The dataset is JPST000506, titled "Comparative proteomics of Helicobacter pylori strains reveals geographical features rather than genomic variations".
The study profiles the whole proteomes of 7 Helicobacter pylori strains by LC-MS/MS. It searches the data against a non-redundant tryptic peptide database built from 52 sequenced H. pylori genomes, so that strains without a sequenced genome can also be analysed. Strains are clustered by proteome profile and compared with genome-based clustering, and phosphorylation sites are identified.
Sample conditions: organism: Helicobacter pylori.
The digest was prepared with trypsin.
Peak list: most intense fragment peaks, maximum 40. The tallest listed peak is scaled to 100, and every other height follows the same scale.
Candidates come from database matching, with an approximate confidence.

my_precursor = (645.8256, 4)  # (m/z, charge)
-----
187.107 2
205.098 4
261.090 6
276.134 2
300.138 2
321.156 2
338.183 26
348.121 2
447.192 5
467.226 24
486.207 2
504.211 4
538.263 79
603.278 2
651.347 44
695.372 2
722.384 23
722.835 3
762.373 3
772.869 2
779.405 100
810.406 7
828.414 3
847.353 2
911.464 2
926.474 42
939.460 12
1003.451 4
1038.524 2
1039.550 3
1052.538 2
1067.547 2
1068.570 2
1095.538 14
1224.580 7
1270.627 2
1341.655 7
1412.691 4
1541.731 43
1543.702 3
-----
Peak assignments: [(187.11, "b2"), (205.10, "int(FG)"), (261.09, "int(ME)"), (276.13, "int(FGA)"), (300.14, "b3-H2O"), (321.16, "y2-NH3"), (338.18, "y2"), (348.12, "int(SME)"), (447.19, "b4"), (467.23, "y3"), (486.21, "b5-H2O"), (504.21, "b5"), (538.26, "y4"), (603.28, "b6"), (651.35, "y5"), (722.38, "y6"), (762.37, "y7-NH3"), (779.41, "y7"), (847.35, "b8"), (926.47, "y8"), (1003.45, "b9"), (1039.55, "y9"), (1067.55, "y20^2"), (1341.66, "b13"), (1412.69, "b14"), (1541.73, "b15")]
Candidate peptides:
1. VSMEGVEDRPGIAAEIFGALAEYR (99%)
Molecular formula: C113H178N30O37S | Theoretical neutral mass: 2579.2690 Da | Mass error: +1.7 ppm | Explained intensity: 88% | Backbone bonds with an ion: 16 of 23 | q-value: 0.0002 | From protein: Aspartokinase (lysC, O25827) | Taxon: Helicobacter pylori | Neutral mass: 2579.273 Da